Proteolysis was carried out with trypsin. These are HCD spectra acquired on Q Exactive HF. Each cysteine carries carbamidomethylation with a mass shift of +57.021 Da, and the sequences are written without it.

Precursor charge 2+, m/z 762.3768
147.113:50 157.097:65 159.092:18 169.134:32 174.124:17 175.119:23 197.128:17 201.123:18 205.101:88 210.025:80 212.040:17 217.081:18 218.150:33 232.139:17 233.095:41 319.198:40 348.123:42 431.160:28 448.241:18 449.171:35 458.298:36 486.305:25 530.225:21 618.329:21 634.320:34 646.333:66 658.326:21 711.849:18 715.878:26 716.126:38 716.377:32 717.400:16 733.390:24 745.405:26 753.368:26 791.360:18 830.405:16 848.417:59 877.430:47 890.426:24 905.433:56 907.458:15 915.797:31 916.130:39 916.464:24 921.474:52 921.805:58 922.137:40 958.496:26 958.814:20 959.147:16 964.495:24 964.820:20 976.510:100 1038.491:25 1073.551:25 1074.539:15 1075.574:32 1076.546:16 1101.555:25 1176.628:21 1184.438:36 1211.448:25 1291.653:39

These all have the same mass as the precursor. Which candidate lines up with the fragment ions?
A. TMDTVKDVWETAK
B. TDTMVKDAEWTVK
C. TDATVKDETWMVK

A, which is TMDTVKDVWETAK. Count of matched b and y ions: 18 for A, 9 for B and 3 for C.

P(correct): 0.99
Matched peaks:
y1 147.113
y2 218.150
y3 319.198
y4 448.241
y5 634.320
y6 733.390
y7 848.417
y8 976.510
y9 1075.574
y10 1176.628
y11 1291.653
y11++ 646.333
y12++ 711.849
b2 233.095
b3 348.123
b4 449.171
b7 791.360
b8 890.426
y2-NH3 201.123
y7-H2O 830.405
y8-H2O 958.496
b4-H2O 431.160
b5-H2O 530.225
b6-H2O 658.326
a2 205.101
precursor-H2O++ 753.368
internal-DT 217.081
immonium W 159.092